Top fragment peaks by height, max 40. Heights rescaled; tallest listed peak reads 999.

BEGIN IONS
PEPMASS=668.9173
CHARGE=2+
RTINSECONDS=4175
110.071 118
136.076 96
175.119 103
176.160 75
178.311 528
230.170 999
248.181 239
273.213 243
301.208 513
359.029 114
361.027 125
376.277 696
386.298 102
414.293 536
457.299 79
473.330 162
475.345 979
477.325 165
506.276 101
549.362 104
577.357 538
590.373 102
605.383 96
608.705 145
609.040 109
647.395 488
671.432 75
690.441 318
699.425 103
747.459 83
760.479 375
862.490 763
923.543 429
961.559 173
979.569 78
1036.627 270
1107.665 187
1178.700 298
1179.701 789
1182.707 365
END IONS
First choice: (tmt)-ALYLGDVK(tmt)
P(correct): 99%
Chemical formula: C57[13C]8H107N11[15N]2O16
Calculated mass: 1335.8168 Da
Precursor mass error: +2.4 ppm
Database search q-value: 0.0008
Precursor neutral mass: 1335.820 Da
Peptide ends: one end was not made by the enzyme
Order not fixed by the main ion series: none
Fragment assignments: 376.277 = y1, 475.345 = y2, 590.373 = y3, 647.395 = y4, 760.479 = y5, 923.543 = y6, 1036.627 = y7, 301.208 = b1, 414.293 = b2, 577.357 = b3, 690.441 = b4, 747.459 = b5, 862.490 = b6, 961.559 = b7, 273.213 = a1, 386.298 = a2, 549.362 = a3, 136.076 = imm(Y), 230.170 = whole tag

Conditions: Taxon: Arabidopsis thaliana. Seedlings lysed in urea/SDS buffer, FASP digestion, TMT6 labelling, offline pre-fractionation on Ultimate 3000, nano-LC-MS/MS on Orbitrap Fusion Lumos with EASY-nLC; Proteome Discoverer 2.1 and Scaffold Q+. Experimental condition: strain: Col-4; material: seedlings; genotype: wild type; medium: half-strength Murashige and Skoog, 1% sucrose, agar; fraction: 5. Peptides were generated by digestion with trypsin. Measured on Orbitrap Fusion Lumos (HCD).